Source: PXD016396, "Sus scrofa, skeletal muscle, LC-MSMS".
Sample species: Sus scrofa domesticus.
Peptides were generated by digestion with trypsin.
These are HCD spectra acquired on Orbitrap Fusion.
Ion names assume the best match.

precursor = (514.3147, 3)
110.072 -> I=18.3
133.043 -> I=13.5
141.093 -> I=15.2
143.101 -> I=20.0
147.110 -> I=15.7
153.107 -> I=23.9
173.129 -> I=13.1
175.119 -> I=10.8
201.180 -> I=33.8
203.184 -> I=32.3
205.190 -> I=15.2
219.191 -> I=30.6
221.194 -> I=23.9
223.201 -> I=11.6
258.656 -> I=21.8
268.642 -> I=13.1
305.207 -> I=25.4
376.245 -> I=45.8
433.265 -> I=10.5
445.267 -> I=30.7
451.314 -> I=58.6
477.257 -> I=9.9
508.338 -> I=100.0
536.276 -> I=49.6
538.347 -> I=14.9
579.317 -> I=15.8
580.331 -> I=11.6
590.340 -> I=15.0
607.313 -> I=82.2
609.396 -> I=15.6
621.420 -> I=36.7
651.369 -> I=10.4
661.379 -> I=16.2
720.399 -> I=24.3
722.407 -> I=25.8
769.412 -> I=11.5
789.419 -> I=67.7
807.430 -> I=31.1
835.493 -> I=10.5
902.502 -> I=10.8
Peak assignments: 451.314: y1 +K[+304.2054], 508.338: y2 +G, 621.420: y3 +L, 376.245: b1 +[+304.2054]-A, 536.276: b2 +C[+57.0215], 607.313: b3 +A, 720.399: b4 +I, 807.430: b5 +S, 789.419: b5-H2O, 902.502: b6-H2O, 579.317: a3, 133.043: C(cam) immonium
Peptide call: [+304.2054]-AC[+57.0215]AISILGK[+304.2054]
Match confidence: secure
Modified residues: an iTRAQ 8-plex tag on the N-terminus, carbamidomethylation on C2 and an iTRAQ 8-plex tag on K9
Theoretical neutral mass: 1539.9268 Da
Explained intensity: 51%
Bonds covered: 8 of 8
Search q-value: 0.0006
Neutral mass: 1539.922 Da